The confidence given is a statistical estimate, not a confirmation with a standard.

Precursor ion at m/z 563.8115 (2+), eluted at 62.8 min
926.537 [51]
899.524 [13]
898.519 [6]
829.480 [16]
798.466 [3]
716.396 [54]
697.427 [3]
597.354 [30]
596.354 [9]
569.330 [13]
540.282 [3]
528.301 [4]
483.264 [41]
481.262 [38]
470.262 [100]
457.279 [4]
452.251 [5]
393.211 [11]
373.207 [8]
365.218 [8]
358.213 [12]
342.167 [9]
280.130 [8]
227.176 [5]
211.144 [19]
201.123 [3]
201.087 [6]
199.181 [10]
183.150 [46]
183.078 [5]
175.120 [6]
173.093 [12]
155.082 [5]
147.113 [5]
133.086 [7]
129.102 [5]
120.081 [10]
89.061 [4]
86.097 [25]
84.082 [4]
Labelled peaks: 147.113 y1 +K | 373.207 y3 +PE | 470.262 y4 +P | 569.330 y5 +V | 716.396 y6 +F | 829.480 y7 +I | 926.537 y8 +P | 201.087 b2 +EA | 129.102 y1-H2O | 452.251 y4-H2O | 183.078 b2-H2O | 280.130 b3-H2O | 393.211 b4-H2O | 540.282 b5-H2O | 173.093 a2 | 183.150 int(PI-CO) | 211.144 int(PI) | 358.213 int(PIF) | 457.279 int(PIFV) | 84.082 imm(K-NH3) | 86.097 imm(L/I) | 120.081 imm(F)
Sequence: EAPIFVPPEK - near certain, 99%
Formula: C54H83N11O15; Monoisotopic mass: 1125.6070 Da; Bonds covered: 7 of 9; Measured neutral mass: 1125.608 Da; Order not fixed by the main ion series: E1-A2, P8-E9

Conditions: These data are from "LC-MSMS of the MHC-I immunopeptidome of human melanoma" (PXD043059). Sample from Homo sapiens. Recorded for this sample: extract: MHC class I immunoprecipitated peptides. Measurement was carried out with no protease digestion. Spectra were acquired on orbitrap.